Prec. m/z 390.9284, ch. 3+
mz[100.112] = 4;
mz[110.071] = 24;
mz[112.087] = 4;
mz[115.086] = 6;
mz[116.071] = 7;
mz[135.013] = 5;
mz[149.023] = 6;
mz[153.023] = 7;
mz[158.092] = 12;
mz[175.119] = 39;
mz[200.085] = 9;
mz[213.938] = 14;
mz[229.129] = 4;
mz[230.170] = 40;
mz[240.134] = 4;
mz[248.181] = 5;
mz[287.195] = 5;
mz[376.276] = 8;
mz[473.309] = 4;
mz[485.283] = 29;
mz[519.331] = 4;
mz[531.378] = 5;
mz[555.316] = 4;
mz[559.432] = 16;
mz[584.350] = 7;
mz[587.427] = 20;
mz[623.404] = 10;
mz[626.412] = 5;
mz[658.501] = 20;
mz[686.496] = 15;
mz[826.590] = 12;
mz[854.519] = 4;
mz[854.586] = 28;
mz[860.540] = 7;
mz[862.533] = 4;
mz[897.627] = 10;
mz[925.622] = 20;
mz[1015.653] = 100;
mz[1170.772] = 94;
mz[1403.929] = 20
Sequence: (+229.16)-K(+229.16)VPAAAR - 0.99
Chemical formula: C47[13C]8H97N13[15N]2O12
Theoretical neutral mass: 1169.7650 Da
Precursor error: -1.4 ppm
Bond coverage: 5 of 6
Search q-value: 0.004
Neutral mass: 1169.763 Da
Peak annotations: 1170.77 = parent | 230.17 = whole tag | 175.12 = y1 | 485.28 = y5 | 854.59 = b4 | 925.62 = b5 | 658.50 = a2 | 587.43 = b1 | 559.43 = a1 | 686.50 = b2 | 826.59 = a4 | 158.09 = y1-NH3 | 897.63 = a5 | 584.35 = y6 | 112.09 = imm(R-NH3) | 240.13 = int(PAA) | 229.13 = y2-NH3

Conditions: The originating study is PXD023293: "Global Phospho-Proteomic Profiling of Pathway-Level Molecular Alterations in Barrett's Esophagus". The sample comes from Homo sapiens. Sample conditions: material: esophageal biopsy; multiplexed: Barrett's esophagus, paired adjacent normal and non-Barrett's control biopsies. The digesting enzyme was trypsin. The measurements were made on Q Exactive HF-X. Fragment m/z values are singly charged equivalents where a charge could be assigned, and as recorded otherwise.